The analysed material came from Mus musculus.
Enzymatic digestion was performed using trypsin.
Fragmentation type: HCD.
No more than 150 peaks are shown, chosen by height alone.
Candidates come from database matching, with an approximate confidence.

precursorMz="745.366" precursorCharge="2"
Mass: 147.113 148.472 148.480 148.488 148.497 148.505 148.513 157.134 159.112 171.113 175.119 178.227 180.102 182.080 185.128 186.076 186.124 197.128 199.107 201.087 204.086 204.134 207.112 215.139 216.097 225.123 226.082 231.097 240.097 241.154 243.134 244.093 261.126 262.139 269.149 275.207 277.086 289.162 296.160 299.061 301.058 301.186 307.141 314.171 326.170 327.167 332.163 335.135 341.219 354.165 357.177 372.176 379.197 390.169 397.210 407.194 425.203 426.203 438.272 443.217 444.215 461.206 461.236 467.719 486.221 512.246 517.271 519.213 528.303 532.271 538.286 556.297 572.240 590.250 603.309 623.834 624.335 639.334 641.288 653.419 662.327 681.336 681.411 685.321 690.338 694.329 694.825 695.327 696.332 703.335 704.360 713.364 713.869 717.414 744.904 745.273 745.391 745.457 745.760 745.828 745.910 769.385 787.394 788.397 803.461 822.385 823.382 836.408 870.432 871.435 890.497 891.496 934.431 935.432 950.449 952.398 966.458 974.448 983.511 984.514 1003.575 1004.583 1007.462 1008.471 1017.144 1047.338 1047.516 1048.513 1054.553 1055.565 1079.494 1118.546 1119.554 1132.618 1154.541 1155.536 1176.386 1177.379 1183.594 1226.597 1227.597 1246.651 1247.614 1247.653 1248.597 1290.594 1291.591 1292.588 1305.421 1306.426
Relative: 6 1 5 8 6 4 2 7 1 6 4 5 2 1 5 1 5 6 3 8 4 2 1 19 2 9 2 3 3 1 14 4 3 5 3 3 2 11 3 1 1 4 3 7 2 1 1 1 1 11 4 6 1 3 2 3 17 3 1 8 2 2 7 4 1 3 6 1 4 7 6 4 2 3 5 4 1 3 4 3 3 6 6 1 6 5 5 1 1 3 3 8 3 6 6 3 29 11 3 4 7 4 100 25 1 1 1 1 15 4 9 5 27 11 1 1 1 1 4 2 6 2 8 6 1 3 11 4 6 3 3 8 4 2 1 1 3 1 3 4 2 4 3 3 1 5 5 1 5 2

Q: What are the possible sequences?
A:
1) ELEALM(+15.99)PSAAGQEK	secure

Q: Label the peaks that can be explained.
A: 147.113 -> y1+, 157.134 -> int AL-CO, 185.128 -> int AL, 201.087 -> int EA, 215.139 -> a2+, 225.123 -> b2-H2O+, 243.134 -> b2+, 261.126 -> int LM(+15.99), 296.160 -> int LEA-H2O, 314.171 -> int LEA, 327.167 -> int PSAA, 332.163 -> int ALM(+15.99), 354.165 -> b3-H2O+, 372.176 -> b3+, 425.203 -> b4-H2O+, 426.203 -> b4-H2O+ isotope, 443.217 -> b4+, 461.206 -> int EALM(+15.99), 461.236 -> y4+, 467.719 -> y9++, 512.246 -> int PSAAGQ, 528.303 -> a5+, 532.271 -> y5+, 538.286 -> b5-H2O+, 556.297 -> b5+, 603.309 -> y6+, 639.334 -> b6-CH4SO+, 685.321 -> b6-H2O+, 690.338 -> y7+, 703.335 -> b6+, 713.364 -> precursor-CH4SO++, 713.869 -> precursor-CH4SO++ isotope, 769.385 -> y8-H2O+, 787.394 -> y8+, 788.397 -> y8+ isotope, 870.432 -> y9-CH4SO+, 871.435 -> y9-CH4SO+ isotope, 934.431 -> y9+, 935.432 -> y9+ isotope, 983.511 -> y10-CH4SO+, 984.514 -> y10-CH4SO+ isotope, 1047.516 -> y10+, 1048.513 -> y10+ isotope, 1054.553 -> y11-CH4SO+, 1055.565 -> y11-CH4SO+ isotope, 1118.546 -> y11+, 1119.554 -> y11+ isotope, 1183.594 -> y12-CH4SO+

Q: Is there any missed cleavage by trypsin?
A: No.

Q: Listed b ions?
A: b2, b3, b4, b5 and b6.